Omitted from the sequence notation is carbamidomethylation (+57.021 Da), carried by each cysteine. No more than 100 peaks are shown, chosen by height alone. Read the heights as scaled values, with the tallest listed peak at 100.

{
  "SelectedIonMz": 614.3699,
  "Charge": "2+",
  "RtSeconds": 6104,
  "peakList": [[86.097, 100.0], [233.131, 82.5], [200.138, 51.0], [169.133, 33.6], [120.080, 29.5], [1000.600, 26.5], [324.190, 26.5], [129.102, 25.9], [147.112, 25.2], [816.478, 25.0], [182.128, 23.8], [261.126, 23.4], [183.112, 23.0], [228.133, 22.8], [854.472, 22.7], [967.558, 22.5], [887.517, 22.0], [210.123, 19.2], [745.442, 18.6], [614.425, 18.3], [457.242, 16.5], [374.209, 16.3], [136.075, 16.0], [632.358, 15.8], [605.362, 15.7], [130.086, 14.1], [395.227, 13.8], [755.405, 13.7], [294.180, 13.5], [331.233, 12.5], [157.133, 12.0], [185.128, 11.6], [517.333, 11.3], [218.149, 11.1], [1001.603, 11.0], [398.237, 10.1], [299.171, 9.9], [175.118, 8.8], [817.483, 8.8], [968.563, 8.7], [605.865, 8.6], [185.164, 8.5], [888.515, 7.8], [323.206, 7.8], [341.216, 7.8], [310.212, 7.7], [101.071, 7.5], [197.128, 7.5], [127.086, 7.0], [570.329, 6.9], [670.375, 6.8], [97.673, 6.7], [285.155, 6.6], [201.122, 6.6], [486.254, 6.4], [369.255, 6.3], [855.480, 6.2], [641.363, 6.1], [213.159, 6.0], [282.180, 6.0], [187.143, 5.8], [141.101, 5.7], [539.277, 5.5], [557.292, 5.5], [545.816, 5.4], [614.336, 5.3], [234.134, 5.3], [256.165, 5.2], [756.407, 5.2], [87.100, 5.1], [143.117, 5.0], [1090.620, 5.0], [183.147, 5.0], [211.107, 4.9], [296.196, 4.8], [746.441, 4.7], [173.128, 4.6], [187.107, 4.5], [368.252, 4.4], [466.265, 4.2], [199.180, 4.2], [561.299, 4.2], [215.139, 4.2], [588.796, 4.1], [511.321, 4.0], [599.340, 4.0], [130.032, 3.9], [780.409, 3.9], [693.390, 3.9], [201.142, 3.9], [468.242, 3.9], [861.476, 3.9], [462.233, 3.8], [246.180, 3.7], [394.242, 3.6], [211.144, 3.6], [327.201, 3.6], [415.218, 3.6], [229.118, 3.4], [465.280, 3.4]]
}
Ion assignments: 86.10 -> L/I immonium; 87.10 -> L/I immonium isotope; 101.07 -> a1+; 129.10 -> y1-H2O+; 130.09 -> y1-NH3+; 147.11 -> y1+; 157.13 -> int. LA-CO; 185.13 -> int. LA; 185.16 -> int. VL-CO; 187.11 -> int. SV; 200.14 -> a2+; 201.12 -> y2-NH3+; 201.14 -> a2+ isotope; 210.12 -> b2-H2O+; 211.11 -> b2-NH3+; 213.16 -> int. VL; 218.15 -> y2+; 228.13 -> b2+; 229.12 -> int. ID; 256.17 -> int. LAA; 323.21 -> b3-H2O+; 324.19 -> b3-NH3+; 331.23 -> y3+; 341.22 -> b3+; 394.24 -> b4-H2O+; 395.23 -> b4-NH3+; 415.22 -> int. IDSV; 465.28 -> b5-H2O+; 466.27 -> b5-NH3+; 517.33 -> y5+; 605.36 -> parent-H2O++; 605.87 -> parent-H2O++ isotope; 632.36 -> y6+; 693.39 -> b7-H2O+; 745.44 -> y7+; 746.44 -> y7+ isotope; 816.48 -> y8+; 817.48 -> y8+ isotope; 887.52 -> y9+; 888.52 -> y9+ isotope; 1000.60 -> y10+; 1001.60 -> y10+ isotope
Best match: QVLAAIDSVLAK
P(correct): 99%
Mods: none | Formula: C55H98N14O17 | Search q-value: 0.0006 | Precursor neutral mass: 1226.725 Da

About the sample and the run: Proteins were proteolysed with trypsin. The spectra come from Q Exactive Plus, and fragmentation was by HCD.